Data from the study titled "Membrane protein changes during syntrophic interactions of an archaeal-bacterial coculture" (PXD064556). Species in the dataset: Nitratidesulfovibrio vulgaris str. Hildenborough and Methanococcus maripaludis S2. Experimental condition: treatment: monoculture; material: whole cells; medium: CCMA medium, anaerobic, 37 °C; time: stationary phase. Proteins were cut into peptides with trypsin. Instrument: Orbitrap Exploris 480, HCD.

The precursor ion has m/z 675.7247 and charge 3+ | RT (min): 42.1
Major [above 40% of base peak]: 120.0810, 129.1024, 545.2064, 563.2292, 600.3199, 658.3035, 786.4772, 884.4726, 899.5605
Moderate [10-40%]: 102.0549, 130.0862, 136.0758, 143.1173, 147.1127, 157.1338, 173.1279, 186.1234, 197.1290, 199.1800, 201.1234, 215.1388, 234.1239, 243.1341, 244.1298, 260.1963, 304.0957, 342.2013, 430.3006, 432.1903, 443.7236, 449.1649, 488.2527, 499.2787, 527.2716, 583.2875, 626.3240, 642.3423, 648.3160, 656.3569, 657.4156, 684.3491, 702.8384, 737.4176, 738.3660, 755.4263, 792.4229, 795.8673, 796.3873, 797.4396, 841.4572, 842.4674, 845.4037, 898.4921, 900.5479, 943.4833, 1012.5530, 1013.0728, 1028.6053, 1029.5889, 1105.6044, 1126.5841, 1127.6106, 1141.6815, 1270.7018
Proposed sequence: LEKGDIVEIEIENIGILK
Probability correct: 0.99
Error: +5.8 ppm; From protein: 5-oxopent-3-ene-1,2,5-tricarboxylate decarboxylase (hpcE, Q6M0X4); Location: 181-198; Organism: Methanococcus maripaludis; Precursor neutral mass: 2024.152 Da; Stretches of unproven order: L1-E2, K3-I6, E12-I14, G15-I16
Fragment annotation: 147.1127 y1, 260.1963 y2, 430.3006 y4, 786.4772 y7, 899.5605 y8, 1028.6053 y9, 1141.6815 y10, 1270.7018 y11, 243.1341 b2, 656.3569 b6, 755.4263 b7, 884.4726 b8, 499.2787 b9²⁺, 1126.5841 b10, 129.1024 y1-H2O, 130.0862 y1-NH3, 737.4176 b7-H2O, 215.1388 a2, 1013.0728 precursor²⁺, 342.2013 int. IVE, 102.0549 imm(E)